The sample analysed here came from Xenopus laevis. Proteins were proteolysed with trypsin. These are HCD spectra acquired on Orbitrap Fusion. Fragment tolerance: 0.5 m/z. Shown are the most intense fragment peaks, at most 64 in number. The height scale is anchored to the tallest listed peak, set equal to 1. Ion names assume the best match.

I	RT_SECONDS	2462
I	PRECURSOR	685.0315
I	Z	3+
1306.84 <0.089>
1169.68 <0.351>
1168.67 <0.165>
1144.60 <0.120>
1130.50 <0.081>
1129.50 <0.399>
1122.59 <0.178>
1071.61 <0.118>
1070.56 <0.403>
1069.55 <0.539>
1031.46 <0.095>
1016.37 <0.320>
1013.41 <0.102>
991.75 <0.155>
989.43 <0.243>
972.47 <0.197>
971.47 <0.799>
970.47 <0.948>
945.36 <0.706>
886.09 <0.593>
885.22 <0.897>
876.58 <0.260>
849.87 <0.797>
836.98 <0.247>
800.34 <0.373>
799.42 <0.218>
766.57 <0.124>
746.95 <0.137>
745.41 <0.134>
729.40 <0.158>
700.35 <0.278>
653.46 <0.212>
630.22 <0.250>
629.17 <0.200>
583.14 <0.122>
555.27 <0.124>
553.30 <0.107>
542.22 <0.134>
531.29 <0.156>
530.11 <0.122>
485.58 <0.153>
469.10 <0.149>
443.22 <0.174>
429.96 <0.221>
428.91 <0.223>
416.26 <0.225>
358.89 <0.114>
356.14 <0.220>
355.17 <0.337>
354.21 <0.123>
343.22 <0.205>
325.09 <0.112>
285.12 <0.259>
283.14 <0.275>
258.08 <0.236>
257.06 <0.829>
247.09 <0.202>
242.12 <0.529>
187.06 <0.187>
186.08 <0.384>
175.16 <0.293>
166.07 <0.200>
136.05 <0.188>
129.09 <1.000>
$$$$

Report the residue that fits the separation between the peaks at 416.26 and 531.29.
For a gap of 115.03, the match is aspartate (D), with residue mass 115.03.

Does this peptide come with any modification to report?
None to report.

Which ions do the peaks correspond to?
{"b2+": 129.09, "y8+": 970.47, "y16++": 885.22, "y15++": 849.87, "y9+": 1069.55, "y9+ isotope": 1070.56, "b3+": 186.08, "y1+": 175.16, "b4+": 285.12, "y5+": 630.22, "y3+": 416.26, "y11++": 653.46, "b8-H2O+": 629.17, "b6+ or b10++": 443.22, "y10+": 1168.67, "y4+": 531.29, "y19++": 991.75, "b12++": 542.22}

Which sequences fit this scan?
AGGVASGFTHVVPNEVDIKR
Match probability: 0.99
Could also be: -

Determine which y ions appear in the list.
y1, y3, y4, y5, y8, y9, y10, y11, y15, y16 and y19.

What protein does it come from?
Gelsolin (gsn.S, A0A8J0TN99), residues 134 to 153.